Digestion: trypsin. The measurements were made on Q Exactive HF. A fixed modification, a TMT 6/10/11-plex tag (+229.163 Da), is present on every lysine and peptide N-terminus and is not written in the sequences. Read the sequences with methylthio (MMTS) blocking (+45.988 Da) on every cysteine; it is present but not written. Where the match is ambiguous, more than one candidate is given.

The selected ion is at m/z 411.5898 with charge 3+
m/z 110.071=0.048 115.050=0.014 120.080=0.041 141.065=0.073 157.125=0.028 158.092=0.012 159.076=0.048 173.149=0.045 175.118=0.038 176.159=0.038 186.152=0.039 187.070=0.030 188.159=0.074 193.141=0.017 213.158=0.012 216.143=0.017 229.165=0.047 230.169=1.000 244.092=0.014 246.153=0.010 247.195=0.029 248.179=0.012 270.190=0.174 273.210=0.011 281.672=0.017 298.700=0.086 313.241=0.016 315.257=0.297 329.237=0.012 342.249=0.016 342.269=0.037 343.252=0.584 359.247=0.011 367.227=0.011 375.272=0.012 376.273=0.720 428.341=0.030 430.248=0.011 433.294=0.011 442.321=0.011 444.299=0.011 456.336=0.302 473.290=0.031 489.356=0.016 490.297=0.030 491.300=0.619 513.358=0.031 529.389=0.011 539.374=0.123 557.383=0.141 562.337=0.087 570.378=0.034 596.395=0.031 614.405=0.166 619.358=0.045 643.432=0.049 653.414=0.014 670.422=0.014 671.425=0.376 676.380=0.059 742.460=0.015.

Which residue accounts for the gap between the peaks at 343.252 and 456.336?
Gap: 113.084 | Match: leucine or isoleucine (L/I) | Residue mass: 113.084

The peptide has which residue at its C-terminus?
Lysine (K).

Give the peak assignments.
230.169 tag ion, 376.273 y1, 491.300 y2, 343.252 b1, 671.425 b5, 456.336 b2, 315.257 a1, 614.405 b4, 557.383 b3, 539.374 b3-18, 562.337 y3, 141.065 int. TG-18, 676.380 y5, 643.432 a5, 159.076 int. TG, 619.358 y4, 596.395 b4-18, 473.290 y2-18, 187.070 int. AD, 428.341 a2, 281.672 y3(2+), 742.460 b6, 653.414 b5-18, 244.092 int. GAD, 115.050 int. GG, 359.247 y1-17, 529.389 a3, 246.153 y2(2+)

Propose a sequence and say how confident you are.
ILTGGADK
P(correct): 99%

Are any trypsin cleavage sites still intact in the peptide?
No site was missed.

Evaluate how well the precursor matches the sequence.
By calculation the m/z is 411.5920, which means an error of -5.4 ppm.

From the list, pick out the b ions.
b1, b2, b3, b4, b5 and b6.